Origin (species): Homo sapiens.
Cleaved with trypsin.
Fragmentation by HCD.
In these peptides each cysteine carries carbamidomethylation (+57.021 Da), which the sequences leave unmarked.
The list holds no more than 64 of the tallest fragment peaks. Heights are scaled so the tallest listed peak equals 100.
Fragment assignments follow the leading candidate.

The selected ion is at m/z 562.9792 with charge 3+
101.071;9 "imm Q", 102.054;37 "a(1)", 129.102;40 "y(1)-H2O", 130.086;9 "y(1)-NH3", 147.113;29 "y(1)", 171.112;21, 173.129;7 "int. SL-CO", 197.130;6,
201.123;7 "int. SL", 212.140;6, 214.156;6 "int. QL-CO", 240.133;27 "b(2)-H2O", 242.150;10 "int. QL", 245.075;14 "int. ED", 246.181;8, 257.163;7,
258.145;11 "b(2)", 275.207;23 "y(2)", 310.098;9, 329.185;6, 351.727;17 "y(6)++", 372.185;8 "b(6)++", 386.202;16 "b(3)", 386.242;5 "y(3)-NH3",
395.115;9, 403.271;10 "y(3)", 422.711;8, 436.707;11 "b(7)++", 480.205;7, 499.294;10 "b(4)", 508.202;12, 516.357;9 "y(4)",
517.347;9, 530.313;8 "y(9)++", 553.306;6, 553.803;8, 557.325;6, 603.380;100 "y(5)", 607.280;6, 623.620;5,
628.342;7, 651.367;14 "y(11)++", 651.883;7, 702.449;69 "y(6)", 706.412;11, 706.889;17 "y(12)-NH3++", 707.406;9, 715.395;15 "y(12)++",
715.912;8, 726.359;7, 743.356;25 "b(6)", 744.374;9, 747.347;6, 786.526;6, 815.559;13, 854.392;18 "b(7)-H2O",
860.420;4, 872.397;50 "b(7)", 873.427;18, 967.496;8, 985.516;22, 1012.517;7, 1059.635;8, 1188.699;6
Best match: [Acetyl]-SKQLEDELVSLQKK
How sure: 0.99
Calculated mass: 1685.9200 Da
Mass error: -2.5 ppm
Backbone bonds with an ion: 12 of 13
Observed mass: 1685.916 Da